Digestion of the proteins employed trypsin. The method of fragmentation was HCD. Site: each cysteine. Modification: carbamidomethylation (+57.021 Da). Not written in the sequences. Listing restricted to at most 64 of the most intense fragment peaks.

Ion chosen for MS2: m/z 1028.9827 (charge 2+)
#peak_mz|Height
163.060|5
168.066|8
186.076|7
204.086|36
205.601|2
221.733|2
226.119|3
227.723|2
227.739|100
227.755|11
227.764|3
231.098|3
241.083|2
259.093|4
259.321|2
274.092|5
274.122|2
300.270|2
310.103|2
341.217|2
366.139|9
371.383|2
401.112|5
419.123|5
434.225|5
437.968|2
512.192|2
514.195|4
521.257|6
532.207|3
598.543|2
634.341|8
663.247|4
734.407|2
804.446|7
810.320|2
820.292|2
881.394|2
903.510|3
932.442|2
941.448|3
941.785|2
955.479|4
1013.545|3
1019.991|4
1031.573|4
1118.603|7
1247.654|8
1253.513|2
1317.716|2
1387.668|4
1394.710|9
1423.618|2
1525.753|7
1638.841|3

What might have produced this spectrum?
EECLMFESGAVAVLSSAEK
Match confidence: 0.99
Could also be: none close

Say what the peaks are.
231.098  a2
241.083  b2-H2O
259.093  b2
341.217  int. AVAV
401.112  b3-H2O
419.123  b3
434.225  y4
514.195  b4-H2O
521.257  y5
532.207  b4
634.341  y6
663.247  b5
804.446  y8
810.320  b6
903.510  y9
1031.573  y11
1118.603  y12
1247.654  y13
1253.513  b11
1394.710  y14
1423.618  b13
1525.753  y15
1638.841  y16

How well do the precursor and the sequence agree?
The theoretical m/z is 1028.9819, which gives an error of +0.8 ppm.

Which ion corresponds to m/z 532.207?
The ion at m/z 532.207 is b4, corresponding to the first 4 residues (EECL), charge 1+.

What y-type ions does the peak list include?
y4, y5, y6, y8, y9, y11, y12, y13, y14, y15 and y16.